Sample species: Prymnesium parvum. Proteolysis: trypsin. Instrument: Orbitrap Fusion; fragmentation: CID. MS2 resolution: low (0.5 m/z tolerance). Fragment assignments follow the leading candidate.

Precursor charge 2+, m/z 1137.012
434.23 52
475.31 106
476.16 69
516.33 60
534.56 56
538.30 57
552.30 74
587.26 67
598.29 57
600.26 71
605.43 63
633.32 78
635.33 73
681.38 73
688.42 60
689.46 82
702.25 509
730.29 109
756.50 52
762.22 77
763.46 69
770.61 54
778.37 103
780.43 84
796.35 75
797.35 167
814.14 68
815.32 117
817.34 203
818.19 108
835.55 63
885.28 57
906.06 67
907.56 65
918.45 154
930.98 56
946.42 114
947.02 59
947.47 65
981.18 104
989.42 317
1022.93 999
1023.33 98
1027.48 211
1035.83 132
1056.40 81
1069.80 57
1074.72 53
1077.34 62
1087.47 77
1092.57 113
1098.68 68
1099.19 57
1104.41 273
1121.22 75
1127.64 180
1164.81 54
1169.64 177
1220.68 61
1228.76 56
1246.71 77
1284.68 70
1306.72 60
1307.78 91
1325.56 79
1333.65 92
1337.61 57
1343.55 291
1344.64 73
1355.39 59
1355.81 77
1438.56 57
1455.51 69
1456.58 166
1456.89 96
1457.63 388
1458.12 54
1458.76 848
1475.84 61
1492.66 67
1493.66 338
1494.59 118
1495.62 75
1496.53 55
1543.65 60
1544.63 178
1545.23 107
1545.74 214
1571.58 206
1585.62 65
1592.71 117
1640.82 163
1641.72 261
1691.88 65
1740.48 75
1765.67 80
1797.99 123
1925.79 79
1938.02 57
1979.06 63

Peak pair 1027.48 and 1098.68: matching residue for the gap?
The gap amounts to 71.20; the matching residue is alanine (A) at residue mass 71.04.

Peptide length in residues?
The peptide has 22 residues.

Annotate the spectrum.
- y20++, 1022.93
- y6, 702.25
- y14, 1493.66
- y9, 989.42
- y10, 1104.41
- b10, 1027.48
- b16, 1571.58
- y7, 817.34
- b12, 1169.64
- b15, 1456.58
- a17, 1640.82
- y8, 918.45
- y14 isotope, 1494.59
- y15, 1592.71
- y18++, 946.42
- y7 isotope, 818.19
- y13, 1333.65
- b8, 780.43
- y10-NH3, 1087.47
- y12, 1246.71
- b7, 681.38
- b13, 1284.68
- b11, 1098.68
- y5-H2O, 587.26
- y16, 1691.88
- y5, 605.43
- y4-H2O, 516.33
- a16, 1543.65
- b14-H2O, 1337.61
- b15-H2O, 1438.56

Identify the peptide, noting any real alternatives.
EVPGAQVVC[Carbamidomethyl]SAADATDPAQC[Carbamidomethyl]AR
Match confidence: very high
Next best: nothing close

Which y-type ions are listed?
y5, y6, y7, y8, y9, y10, y12, y13, y14, y15, y16, y18 and y20.

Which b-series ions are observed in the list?
b7, b8, b10, b11, b12, b13, b15 and b16.